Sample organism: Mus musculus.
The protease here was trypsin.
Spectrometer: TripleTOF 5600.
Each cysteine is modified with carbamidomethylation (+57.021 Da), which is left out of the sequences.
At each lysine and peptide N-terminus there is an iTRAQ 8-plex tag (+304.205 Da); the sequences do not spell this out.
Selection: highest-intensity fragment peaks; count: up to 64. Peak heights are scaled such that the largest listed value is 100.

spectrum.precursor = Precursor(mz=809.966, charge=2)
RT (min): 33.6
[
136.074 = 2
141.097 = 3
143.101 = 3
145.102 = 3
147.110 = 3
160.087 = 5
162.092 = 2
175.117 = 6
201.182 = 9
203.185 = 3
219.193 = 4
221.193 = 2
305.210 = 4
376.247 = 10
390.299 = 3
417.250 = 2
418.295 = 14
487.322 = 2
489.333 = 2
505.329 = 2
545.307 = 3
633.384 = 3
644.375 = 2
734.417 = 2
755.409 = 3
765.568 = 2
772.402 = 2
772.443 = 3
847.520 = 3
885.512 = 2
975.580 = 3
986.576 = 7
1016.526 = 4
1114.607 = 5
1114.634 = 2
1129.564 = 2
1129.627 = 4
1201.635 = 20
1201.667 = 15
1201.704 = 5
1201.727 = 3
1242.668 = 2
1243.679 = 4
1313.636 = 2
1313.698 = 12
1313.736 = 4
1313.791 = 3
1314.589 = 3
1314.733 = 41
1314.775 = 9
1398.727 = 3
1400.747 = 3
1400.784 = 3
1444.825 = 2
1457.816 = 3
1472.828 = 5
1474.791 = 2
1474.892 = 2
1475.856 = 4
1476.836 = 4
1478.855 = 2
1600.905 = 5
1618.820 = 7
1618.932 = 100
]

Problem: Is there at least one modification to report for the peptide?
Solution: No, none.

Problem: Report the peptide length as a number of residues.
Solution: A total of 11 residues.

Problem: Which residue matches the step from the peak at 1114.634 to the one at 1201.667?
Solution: Measured gap 87.033 versus residue mass 87.032: a match to serine (S).

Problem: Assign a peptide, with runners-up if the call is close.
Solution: LSQTLQVQLER, 99%

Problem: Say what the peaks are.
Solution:
175.117 y1
390.299 a1
417.250 y3
418.295 b1
487.322 b2-H2O
505.329 b2
545.307 y4
633.384 b3
644.375 y5
755.409 y6-NH3
772.443 y6
847.520 b5
885.512 y7
975.580 b6
986.576 y8
1114.634 y9
1201.667 y10
1444.825 b10

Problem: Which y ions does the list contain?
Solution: y1, y3, y4, y5, y6, y7, y8, y9 and y10.

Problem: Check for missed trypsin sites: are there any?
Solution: None.